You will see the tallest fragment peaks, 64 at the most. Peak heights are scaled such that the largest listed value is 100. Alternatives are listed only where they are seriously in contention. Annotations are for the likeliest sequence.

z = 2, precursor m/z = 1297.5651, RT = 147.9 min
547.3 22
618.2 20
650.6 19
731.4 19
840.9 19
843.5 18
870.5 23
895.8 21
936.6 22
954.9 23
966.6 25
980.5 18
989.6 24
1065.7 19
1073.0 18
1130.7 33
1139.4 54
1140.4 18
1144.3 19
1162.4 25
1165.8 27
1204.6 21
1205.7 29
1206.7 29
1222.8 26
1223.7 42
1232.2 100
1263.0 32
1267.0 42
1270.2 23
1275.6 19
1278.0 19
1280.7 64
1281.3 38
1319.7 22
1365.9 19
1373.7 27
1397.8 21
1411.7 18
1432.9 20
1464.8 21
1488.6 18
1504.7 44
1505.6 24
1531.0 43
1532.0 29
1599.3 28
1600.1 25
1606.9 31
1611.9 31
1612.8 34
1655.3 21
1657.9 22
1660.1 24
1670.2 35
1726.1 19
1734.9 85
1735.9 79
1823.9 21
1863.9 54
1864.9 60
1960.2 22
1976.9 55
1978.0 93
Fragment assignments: y5 at 547.3, y6 +A at 618.2, y7 +L at 731.4, y9 +EE at 989.6, y13 at 1464.8, y14 +F at 1611.9, b7 at 870.5, b9 +IF at 1130.7, b11 +KD at 1373.7, b12 +M at 1504.7, b14 +TE at 1734.9, b15 +E at 1863.9, b16 +L at 1976.9, b19(2+) +AND at 1139.4, y8-17 at 843.5, y11-17 at 1204.6, b8-17 at 966.6, b12 M+1 at 1505.6, y14 M+1 at 1612.8, b14 M+1 at 1735.9, b15 M+1 at 1864.9
Sequence: IGNYC(cam)FDIFKDMTEELANDANN, 99%
Modified residues: carbamidomethylation on C5 | Precursor mass error: +2.1 ppm | Explained intensity: 38% | Bond coverage: 11 of 21 | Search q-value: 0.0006 | From protein: Ribosome biogenesis GTPase A (NWMN_1153, A0A0H3KCE7) | Position in protein: 273-294 | Protein's organism: Staphylococcus aureus

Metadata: Species of origin: Staphylococcus aureus subsp. aureus str. Newman. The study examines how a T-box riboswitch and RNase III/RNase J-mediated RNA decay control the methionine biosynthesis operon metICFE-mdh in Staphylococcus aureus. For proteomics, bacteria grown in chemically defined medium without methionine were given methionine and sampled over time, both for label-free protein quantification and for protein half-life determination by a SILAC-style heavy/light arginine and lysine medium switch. Conditions of this sample: strain: Newman; material: cells; medium: chemically defined medium without methionine; treatment: methionine addition after methionine deprivation; dose: 10 mM methionine; time: 240 min after methionine addition; method: Orbitrap Elite, label-free. Digestion of the proteins employed trypsin. These are CID spectra. Fragment tolerance: 0.5 m/z.